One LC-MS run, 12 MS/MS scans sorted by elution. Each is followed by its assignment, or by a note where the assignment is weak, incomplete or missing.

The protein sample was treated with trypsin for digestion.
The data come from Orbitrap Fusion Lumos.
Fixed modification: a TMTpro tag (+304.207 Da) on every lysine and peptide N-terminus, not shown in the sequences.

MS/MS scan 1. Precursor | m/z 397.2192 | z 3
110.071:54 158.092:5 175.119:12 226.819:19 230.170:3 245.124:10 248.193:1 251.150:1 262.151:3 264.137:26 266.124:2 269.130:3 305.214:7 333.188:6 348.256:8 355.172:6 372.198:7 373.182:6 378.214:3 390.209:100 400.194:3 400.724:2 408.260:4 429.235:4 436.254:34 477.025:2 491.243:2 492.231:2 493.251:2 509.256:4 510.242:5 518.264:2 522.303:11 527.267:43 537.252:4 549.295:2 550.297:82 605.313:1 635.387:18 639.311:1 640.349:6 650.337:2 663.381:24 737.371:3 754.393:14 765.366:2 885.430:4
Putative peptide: MNLHGASR
How sure: near certain, 99%
Modified residues: only the fixed ones | Stretches of unproven order: none
What each peak is: 175.119 -> y_1, 262.151 -> y_2, 333.188 -> y_3, 390.209 -> y_4, 527.267 -> y_5, 264.137 -> y_5²⁺, 640.349 -> y_6, 754.393 -> y_7, 436.254 -> b_1, 550.297 -> b_2, 663.381 -> b_3, 400.724 -> b_4²⁺, 429.235 -> b_5²⁺, 158.092 -> y_1-NH3, 245.124 -> y_2-NH3, 372.198 -> y_4-H2O, 373.182 -> y_4-NH3, 509.256 -> y_5-H2O, 510.242 -> y_5-NH3, 737.371 -> y_7-NH3, 408.260 -> a_1, 522.303 -> a_2, 635.387 -> a_3, 251.150 -> LH internal, 266.124 -> HGA internal, 110.071 -> imm H, 305.214 -> tag ion

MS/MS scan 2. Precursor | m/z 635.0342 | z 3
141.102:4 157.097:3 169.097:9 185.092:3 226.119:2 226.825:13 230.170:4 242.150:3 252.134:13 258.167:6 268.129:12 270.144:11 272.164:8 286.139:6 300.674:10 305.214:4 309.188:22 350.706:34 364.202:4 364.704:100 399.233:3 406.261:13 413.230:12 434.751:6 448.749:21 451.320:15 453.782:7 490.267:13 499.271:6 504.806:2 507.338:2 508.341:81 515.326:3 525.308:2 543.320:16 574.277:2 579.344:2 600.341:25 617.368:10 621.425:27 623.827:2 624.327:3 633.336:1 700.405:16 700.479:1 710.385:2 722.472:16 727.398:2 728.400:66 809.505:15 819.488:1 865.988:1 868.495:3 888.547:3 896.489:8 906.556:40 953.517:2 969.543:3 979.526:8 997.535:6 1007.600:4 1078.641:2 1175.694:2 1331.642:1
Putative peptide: THGQPATPSTIGK
How sure: near certain, 99%
Modified residues: only the fixed ones | Stretches of unproven order: none
What each peak is: 451.320 -> y_1, 508.341 -> y_2, 621.425 -> y_3, 722.472 -> y_4, 809.505 -> y_5, 906.556 -> y_6, 453.782 -> y_6²⁺, 1007.600 -> y_7, 1078.641 -> y_8, 1175.694 -> y_9, 406.261 -> b_1, 543.320 -> b_2, 272.164 -> b_2²⁺, 600.341 -> b_3, 300.674 -> b_3²⁺, 728.400 -> b_4, 364.704 -> b_4²⁺, 413.230 -> b_5²⁺, 896.489 -> b_6, 448.749 -> b_6²⁺, 997.535 -> b_7, 499.271 -> b_7²⁺, 888.547 -> y_6-H2O, 579.344 -> y_9-H2O²⁺, 525.308 -> b_2-H2O, 710.385 -> b_4-H2O, 979.526 -> b_7-H2O, 490.267 -> b_7-H2O²⁺, 515.326 -> a_2, 700.405 -> a_4, 868.495 -> a_6, 969.543 -> a_7, 141.102 -> PA-CO internal, 157.097 -> PS-CO internal, 169.097 -> PA internal, 185.092 -> PS internal, 226.119 -> QP internal, 252.134 -> PAT-H2O internal, 268.129 -> TPS-H2O internal, 270.144 -> PAT internal, 286.139 -> TPS internal, 305.214 -> tag ion

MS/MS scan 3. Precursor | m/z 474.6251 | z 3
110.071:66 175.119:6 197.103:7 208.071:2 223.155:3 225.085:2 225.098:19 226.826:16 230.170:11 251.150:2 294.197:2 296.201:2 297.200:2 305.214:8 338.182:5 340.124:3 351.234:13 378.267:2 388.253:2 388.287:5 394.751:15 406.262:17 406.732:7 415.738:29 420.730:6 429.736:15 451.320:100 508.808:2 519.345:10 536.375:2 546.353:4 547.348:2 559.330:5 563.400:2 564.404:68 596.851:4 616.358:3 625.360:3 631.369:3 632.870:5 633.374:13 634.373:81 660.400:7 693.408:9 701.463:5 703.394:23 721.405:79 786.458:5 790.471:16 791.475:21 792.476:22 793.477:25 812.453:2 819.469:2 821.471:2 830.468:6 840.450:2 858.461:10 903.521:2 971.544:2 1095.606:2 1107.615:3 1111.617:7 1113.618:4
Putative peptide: TIDSHIK
How sure: near certain, 99%
Modified residues: only the fixed ones | Stretches of unproven order: none
What each peak is: 451.320 -> y_1, 564.404 -> y_2, 701.463 -> y_3, 351.234 -> y_3²⁺, 394.751 -> y_4²⁺, 903.521 -> y_5, 508.808 -> y_6²⁺, 406.262 -> b_1, 519.345 -> b_2, 634.373 -> b_3, 721.405 -> b_4, 858.461 -> b_5, 429.736 -> b_5²⁺, 971.544 -> b_6, 616.358 -> b_3-H2O, 703.394 -> b_4-H2O, 840.450 -> b_5-H2O, 420.730 -> b_5-H2O²⁺, 378.267 -> a_1, 693.408 -> a_4, 830.468 -> a_5, 197.103 -> SH-CO internal, 223.155 -> HI-CO internal, 225.098 -> SH internal, 251.150 -> HI internal, 338.182 -> SHI internal, 340.124 -> DSH internal, 110.071 -> imm H, 305.214 -> tag ion

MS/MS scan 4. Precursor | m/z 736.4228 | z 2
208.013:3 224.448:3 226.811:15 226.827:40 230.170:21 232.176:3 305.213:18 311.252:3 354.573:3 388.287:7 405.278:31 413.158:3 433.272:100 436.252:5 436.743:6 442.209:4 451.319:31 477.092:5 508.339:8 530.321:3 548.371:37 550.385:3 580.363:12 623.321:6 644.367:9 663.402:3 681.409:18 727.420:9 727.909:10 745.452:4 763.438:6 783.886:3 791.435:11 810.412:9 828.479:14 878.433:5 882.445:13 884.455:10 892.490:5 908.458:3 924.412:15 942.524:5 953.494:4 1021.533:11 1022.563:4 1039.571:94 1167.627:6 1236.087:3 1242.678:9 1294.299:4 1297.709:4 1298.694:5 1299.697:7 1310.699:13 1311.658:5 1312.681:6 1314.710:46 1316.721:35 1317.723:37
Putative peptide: QPNFTEK
How sure: near certain, 99%
Modified residues: only the fixed ones | Stretches of unproven order: none
What each peak is: 451.319 -> y_1, 580.363 -> y_2, 681.409 -> y_3, 828.479 -> y_4, 942.524 -> y_5, 1039.571 -> y_6, 433.272 -> b_1, 530.321 -> b_2, 644.367 -> b_3, 791.435 -> b_4, 892.490 -> b_5, 1021.533 -> b_6, 663.402 -> y_3-H2O, 405.278 -> a_1, 763.438 -> a_4, 727.420 -> prec-H2O²⁺, 727.909 -> prec-NH3²⁺, 305.213 -> tag ion

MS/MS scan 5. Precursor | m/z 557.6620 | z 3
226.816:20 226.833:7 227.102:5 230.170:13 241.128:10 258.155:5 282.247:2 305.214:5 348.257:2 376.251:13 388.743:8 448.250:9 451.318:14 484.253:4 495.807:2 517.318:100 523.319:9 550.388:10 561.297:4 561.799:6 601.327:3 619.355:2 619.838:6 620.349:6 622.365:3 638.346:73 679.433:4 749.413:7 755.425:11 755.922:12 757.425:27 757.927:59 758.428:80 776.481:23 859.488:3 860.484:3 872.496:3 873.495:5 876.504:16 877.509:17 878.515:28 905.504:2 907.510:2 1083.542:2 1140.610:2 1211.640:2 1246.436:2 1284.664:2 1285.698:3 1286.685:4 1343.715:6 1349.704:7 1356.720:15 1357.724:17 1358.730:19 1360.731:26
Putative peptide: AFDTRPEVK
How sure: near certain, 99%
Modified residues: only the fixed ones | Stretches of unproven order: T4-R5
What each peak is: 451.318 -> y_1, 550.388 -> y_2, 679.433 -> y_3, 776.481 -> y_4, 388.743 -> y_4²⁺, 517.318 -> y_6²⁺, 376.251 -> b_1, 523.319 -> b_2, 638.346 -> b_3, 448.250 -> b_5²⁺, 561.297 -> b_7²⁺, 348.257 -> a_1, 484.253 -> TRPE internal, 305.214 -> tag ion

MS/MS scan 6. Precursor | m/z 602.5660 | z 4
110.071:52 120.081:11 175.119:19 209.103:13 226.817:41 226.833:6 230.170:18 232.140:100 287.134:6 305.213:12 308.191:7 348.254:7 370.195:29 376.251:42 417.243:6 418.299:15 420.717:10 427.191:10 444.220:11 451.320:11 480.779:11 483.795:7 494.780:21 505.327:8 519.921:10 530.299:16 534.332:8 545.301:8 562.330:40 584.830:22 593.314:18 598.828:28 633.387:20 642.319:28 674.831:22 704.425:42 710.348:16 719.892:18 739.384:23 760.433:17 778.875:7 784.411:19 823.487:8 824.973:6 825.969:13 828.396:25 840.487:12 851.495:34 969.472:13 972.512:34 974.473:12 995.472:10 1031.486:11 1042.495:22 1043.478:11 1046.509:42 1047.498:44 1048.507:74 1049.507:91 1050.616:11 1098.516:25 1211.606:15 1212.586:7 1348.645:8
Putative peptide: LSQAFHAHLEETHGQIER
How sure: near certain, 99%
Modified residues: only the fixed ones | Stretches of unproven order: H13-G14, I16-E17
What each peak is: 175.119 -> y_1, 417.243 -> y_3, 545.301 -> y_4, 739.384 -> y_6, 370.195 -> y_6²⁺, 420.717 -> y_7²⁺, 969.472 -> y_8, 1098.516 -> y_9, 1211.606 -> y_10, 1348.645 -> y_11, 674.831 -> y_11²⁺, 710.348 -> y_12²⁺, 778.875 -> y_13²⁺, 995.472 -> y_17²⁺, 418.299 -> b_1, 505.327 -> b_2, 633.387 -> b_3, 704.425 -> b_4, 851.495 -> b_5, 494.780 -> b_6²⁺, 530.299 -> b_7²⁺, 598.828 -> b_8²⁺, 719.892 -> b_10²⁺, 784.411 -> b_11²⁺, 287.134 -> y_2-NH3, 110.071 -> imm H, 120.081 -> imm F, 305.213 -> tag ion
Likely also present: AWPTPDGR [z=2] - 232.140 -> y_2, 444.220 -> y_4, 562.330 -> b_2, 642.319 -> y_6, 760.433 -> b_4, 828.396 -> y_7, 972.512 -> b_6

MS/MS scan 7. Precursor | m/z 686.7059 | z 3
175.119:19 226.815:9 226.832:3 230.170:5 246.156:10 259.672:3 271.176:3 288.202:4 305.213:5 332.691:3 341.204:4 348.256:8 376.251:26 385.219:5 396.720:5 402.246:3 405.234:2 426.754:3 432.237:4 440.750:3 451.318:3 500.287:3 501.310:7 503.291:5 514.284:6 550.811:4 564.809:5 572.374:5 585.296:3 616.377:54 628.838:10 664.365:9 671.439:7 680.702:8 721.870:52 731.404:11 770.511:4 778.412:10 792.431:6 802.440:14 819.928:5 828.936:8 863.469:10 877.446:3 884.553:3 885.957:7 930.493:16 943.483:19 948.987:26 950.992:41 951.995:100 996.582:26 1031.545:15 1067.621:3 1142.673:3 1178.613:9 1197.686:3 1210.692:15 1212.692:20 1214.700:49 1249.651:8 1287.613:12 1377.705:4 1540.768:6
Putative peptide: GRYQAFTQADLTNLR
How sure: near certain, 99%
Modified residues: only the fixed ones | Stretches of unproven order: G1-R2
What each peak is: 175.119 -> y_1, 288.202 -> y_2, 402.246 -> y_3, 503.291 -> y_4, 616.377 -> y_5, 731.404 -> y_6, 802.440 -> y_7, 930.493 -> y_8, 1031.545 -> y_9, 1178.613 -> y_10, 1249.651 -> y_11, 1377.705 -> y_12, 1540.768 -> y_13, 259.672 -> b_2²⁺, 341.204 -> b_3²⁺, 405.234 -> b_4²⁺, 440.750 -> b_5²⁺, 514.284 -> b_6²⁺, 564.809 -> b_7²⁺, 628.838 -> b_8²⁺, 721.870 -> b_10²⁺, 778.412 -> b_11²⁺, 828.936 -> b_12²⁺, 885.957 -> b_13²⁺, 271.176 -> y_2-NH3, 385.219 -> y_3-NH3, 501.310 -> b_2-NH3, 332.691 -> b_3-NH3²⁺, 792.431 -> b_4-NH3, 396.720 -> b_4-NH3²⁺, 863.469 -> b_5-NH3, 432.237 -> b_5-NH3²⁺, 819.928 -> b_12-H2O²⁺, 877.446 -> b_13-NH3²⁺, 680.702 -> prec-H2O³⁺, 305.213 -> tag ion
Likely also present: APVVVNIEAR [z=2] - 246.156 -> y_2, 572.374 -> b_3, 671.439 -> b_4, 770.511 -> b_5, 884.553 -> b_6, 996.582 -> y_9

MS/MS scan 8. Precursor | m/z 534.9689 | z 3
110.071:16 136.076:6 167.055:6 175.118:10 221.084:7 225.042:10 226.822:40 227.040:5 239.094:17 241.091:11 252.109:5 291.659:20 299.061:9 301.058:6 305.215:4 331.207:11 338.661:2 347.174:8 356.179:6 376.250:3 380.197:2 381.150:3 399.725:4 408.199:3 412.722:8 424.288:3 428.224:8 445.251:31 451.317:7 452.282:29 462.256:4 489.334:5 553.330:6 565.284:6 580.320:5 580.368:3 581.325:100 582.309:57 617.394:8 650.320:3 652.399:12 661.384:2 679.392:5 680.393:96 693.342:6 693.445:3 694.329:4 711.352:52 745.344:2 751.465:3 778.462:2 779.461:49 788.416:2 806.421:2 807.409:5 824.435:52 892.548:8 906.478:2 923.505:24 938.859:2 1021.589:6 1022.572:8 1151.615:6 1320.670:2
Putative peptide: FEVVLEHNGVR
How sure: near certain, 99%
Modified residues: only the fixed ones | Stretches of unproven order: G9-V10
What each peak is: 175.118 -> y_1, 331.207 -> y_3, 445.251 -> y_4, 582.309 -> y_5, 291.659 -> y_5²⁺, 711.352 -> y_6, 356.179 -> y_6²⁺, 824.435 -> y_7, 412.722 -> y_7²⁺, 923.505 -> y_8, 462.256 -> y_8²⁺, 1022.572 -> y_9, 1151.615 -> y_10, 452.282 -> b_1, 581.325 -> b_2, 680.393 -> b_3, 779.461 -> b_4, 892.548 -> b_5, 1021.589 -> b_6, 428.224 -> y_4-NH3, 565.284 -> y_5-NH3, 693.342 -> y_6-H2O, 694.329 -> y_6-NH3, 347.174 -> y_6-H2O²⁺, 806.421 -> y_7-H2O, 807.409 -> y_7-NH3, 906.478 -> y_8-NH3, 424.288 -> a_1, 553.330 -> a_2, 652.399 -> a_3, 751.465 -> a_4, 252.109 -> HN internal, 381.150 -> EHN internal, 408.199 -> HNGV internal, 110.071 -> imm H, 305.215 -> tag ion

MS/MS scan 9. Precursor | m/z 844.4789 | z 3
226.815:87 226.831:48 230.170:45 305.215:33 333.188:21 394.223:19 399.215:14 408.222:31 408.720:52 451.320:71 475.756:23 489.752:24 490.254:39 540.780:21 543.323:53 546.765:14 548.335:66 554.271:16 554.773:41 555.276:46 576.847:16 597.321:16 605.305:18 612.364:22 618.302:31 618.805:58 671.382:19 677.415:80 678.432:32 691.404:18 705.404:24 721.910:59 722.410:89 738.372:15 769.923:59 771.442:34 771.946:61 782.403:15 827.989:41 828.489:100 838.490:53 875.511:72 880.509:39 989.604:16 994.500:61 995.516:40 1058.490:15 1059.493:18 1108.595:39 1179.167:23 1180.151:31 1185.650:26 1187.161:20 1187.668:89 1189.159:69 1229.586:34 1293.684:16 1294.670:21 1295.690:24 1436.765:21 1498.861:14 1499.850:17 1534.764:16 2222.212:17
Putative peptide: SGKVDGAWELSDNLK
How sure: near certain, 99%
Modified residues: only the fixed ones | Stretches of unproven order: S1-D5, S11-L14
What each peak is: 451.320 -> y_1, 880.509 -> y_5, 1436.765 -> y_10, 548.335 -> b_5²⁺, 576.847 -> b_6²⁺, 612.364 -> b_7²⁺, 705.404 -> b_8²⁺, 769.923 -> b_9²⁺, 1534.764 -> y_11-NH3, 305.215 -> tag ion

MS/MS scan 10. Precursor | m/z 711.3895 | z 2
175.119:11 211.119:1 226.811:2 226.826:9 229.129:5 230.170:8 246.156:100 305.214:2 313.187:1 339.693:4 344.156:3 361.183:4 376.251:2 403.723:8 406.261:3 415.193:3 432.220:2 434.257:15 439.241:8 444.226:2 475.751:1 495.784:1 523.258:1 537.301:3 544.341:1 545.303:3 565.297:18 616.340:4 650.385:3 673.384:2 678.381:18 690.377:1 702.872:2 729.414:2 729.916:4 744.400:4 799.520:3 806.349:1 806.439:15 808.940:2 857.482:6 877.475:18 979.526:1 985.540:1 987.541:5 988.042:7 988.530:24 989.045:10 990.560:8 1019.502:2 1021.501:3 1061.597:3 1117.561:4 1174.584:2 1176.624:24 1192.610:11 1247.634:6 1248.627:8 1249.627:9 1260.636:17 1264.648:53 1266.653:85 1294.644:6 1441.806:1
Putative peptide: EMIQALADAR
How sure: near certain, 99%
Modified residues: only the fixed ones | Stretches of unproven order: none
What each peak is: 175.119 -> y_1, 246.156 -> y_2, 361.183 -> y_3, 432.220 -> y_4, 545.303 -> y_5, 616.340 -> y_6, 744.400 -> y_7, 857.482 -> y_8, 988.530 -> y_9, 434.257 -> b_1, 565.297 -> b_2, 678.381 -> b_3, 806.439 -> b_4, 877.475 -> b_5, 990.560 -> b_6, 1061.597 -> b_7, 1176.624 -> b_8, 229.129 -> y_2-NH3, 344.156 -> y_3-NH3, 415.193 -> y_4-NH3, 406.261 -> a_1, 537.301 -> a_2, 650.385 -> a_3, 702.872 -> prec-NH3²⁺, 313.187 -> IQA internal, 444.226 -> MIQA internal, 305.214 -> tag ion

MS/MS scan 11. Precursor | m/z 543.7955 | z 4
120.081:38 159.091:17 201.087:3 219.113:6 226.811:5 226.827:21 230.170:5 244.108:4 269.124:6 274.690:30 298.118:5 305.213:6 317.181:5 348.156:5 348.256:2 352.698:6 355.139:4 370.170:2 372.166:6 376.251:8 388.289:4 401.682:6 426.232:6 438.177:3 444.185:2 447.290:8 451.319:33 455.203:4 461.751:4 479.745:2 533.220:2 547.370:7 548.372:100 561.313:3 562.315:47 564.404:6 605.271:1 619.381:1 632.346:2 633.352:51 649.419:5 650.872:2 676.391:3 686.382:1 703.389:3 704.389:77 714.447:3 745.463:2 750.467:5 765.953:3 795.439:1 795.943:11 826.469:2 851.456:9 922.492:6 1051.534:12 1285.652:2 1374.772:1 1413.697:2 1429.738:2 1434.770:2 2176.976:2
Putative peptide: AADAAFAEWGQTTPK
How sure: near certain, 99%
Modified residues: only the fixed ones | Stretches of unproven order: W9-Q11
What each peak is: 451.319 -> y_1, 548.372 -> y_2, 274.690 -> y_2²⁺, 649.419 -> y_3, 750.467 -> y_4, 561.313 -> y_7²⁺, 376.251 -> b_1, 447.290 -> b_2, 562.315 -> b_3, 633.352 -> b_4, 704.389 -> b_5, 851.456 -> b_6, 922.492 -> b_7, 1051.534 -> b_8, 686.382 -> b_5-H2O, 348.256 -> a_1, 676.391 -> a_5, 201.087 -> AE internal, 219.113 -> AF internal, 244.108 -> WG internal, 348.156 -> FAE internal, 372.166 -> WGQ internal, 444.185 -> AEWG internal, 120.081 -> imm F, 159.091 -> imm W, 305.213 -> tag ion

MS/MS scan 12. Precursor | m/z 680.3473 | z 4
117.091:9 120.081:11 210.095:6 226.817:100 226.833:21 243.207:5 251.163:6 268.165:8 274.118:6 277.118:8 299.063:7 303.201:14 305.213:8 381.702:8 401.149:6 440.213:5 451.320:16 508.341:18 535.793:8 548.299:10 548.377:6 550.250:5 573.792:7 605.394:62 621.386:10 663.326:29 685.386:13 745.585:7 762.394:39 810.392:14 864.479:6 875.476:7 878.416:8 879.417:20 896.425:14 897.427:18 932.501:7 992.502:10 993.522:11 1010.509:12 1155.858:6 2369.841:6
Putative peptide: DNEVLGTM(ox)IGNFQGEGMPGK
How sure: toss-up, 50%
Lower-ranked matches: DNEVLGTMIGNFQGEGM(ox)PGK (toss-up, 40%)
Too few site-determining ions to place the modification firmly.
What each peak is under the best match: 451.320 -> y_1, 508.341 -> y_2, 605.394 -> y_3, 303.201 -> y_3²⁺, 663.326 -> b_3, 762.394 -> b_4, 875.476 -> b_5, 932.501 -> b_6, 120.081 -> imm F, 305.213 -> tag ion